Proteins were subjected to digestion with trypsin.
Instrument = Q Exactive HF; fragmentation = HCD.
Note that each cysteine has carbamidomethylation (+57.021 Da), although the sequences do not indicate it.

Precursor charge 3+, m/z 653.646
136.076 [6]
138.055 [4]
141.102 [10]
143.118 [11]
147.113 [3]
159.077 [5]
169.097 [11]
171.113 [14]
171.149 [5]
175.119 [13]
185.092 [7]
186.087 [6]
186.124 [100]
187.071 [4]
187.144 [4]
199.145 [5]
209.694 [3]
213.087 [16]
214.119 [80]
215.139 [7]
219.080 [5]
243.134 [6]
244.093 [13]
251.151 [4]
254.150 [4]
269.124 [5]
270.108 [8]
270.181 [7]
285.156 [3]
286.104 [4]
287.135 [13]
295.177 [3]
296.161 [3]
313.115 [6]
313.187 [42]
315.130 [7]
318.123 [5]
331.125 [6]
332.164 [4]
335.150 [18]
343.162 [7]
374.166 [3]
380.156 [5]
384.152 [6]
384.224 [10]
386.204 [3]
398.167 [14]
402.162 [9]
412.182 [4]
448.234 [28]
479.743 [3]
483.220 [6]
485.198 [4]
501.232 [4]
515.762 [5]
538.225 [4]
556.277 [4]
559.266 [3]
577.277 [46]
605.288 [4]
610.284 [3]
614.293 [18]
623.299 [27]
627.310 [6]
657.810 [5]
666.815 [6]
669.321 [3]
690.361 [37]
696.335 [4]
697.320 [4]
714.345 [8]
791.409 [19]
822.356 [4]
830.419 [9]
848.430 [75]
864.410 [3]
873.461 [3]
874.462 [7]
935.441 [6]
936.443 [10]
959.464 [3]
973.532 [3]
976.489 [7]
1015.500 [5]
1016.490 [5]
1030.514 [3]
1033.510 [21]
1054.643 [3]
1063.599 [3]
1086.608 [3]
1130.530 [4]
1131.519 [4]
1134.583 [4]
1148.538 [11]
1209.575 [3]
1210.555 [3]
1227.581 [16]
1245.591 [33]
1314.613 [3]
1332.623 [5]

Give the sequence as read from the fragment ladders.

The 3+ precursor at m/z 653.646 corresponds to a neutral mass of 1957.916 Da.

Series: y; read from: C-terminus; start: water plus a proton (19.018):
y1 175.119: +156.101 = R
y2 335.150: +160.031 = C(+57.02)
y3 448.234: +113.084 = L/I
y4 577.277: +129.043 = E
y5 690.361: +113.084 = L/I
y6 791.409: +101.048 = T
y7 848.430: +57.021 = G
y8 976.489: +128.059 = Q
y9 1033.510: +57.021 = G
y10 1148.538: +115.028 = D
y11 1245.591: +97.053 = P
y12 1332.623: +87.032 = S
Whole peptide (MH+) minus the last y ion: 626.30 = a gap, left open

Start at 1.007 (a proton) and follow the b series from the N-terminus:
b2 214.119: +213.112 = a gap that may be G + R, or N + V (this step gives no order)
b3 313.187: +99.068 = V
b4 384.224: +71.037 = A
b6 556.277: +172.053 = a gap that may be D + G (this step gives no order)
b7 627.310: +71.033 = A
b8 714.345: +87.035 = S

Partial sequence: {213.112}VA{172.053}ASPDGQGTLELCR. I and L are not distinguished.

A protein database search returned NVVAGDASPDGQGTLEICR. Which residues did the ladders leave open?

213.112 = NV (calculated 213.111)
172.053 = GD (calculated 172.048)
Whole peptide: calculated 1957.916 Da, measured 1957.916.

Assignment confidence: 99%
Assignments: 143.118 internal-VA-CO, 159.077 internal-AS, 171.113 internal-VA, 171.149 internal-VV-CO, 175.119 y1, 185.092 internal-SP, 186.087 internal-GQ, 186.124 a2, 187.071 internal-DA, 187.144 internal-TL-CO, 199.145 internal-VV, 213.087 internal-PD, 214.119 b2, 215.139 internal-TL, 243.134 internal-LE, 244.093 internal-AGD, 269.124 internal-QGT-H2O, 270.108 internal-PDG, 270.181 internal-VVA, 287.135 internal-QGT, 295.177 b3-H2O, 296.161 b3-NH3, 313.187 b3, 315.130 internal-AGDA, 318.123 y2-NH3, 331.125 internal-GDAS, 335.150 y2, 343.162 internal-VAGD, 384.224 b4, 398.167 internal-PDGQ, 448.234 y3, 479.743 y8-H2O²⁺, 556.277 b6, 559.266 y4-H2O, 577.277 y4, 610.284 b7-NH3, 614.293 y11-H2O²⁺, 623.299 y11²⁺, 627.310 b7, 657.810 y12-H2O²⁺, 666.815 y12²⁺, 690.361 y5, 696.335 b8-H2O, 697.320 b8-NH3, 714.345 b8, 791.409 y6, 830.419 y7-H2O, 848.430 y7, 864.410 y17-H2O²⁺, 959.464 y8-NH3, 976.489 y8, 1015.500 y9-H2O, 1016.490 y9-NH3, 1033.510 y9, 1130.530 y10-H2O, 1131.519 y10-NH3, 1148.538 y10, 1227.581 y11-H2O, 1245.591 y11, 1314.613 y12-H2O, 1332.623 y12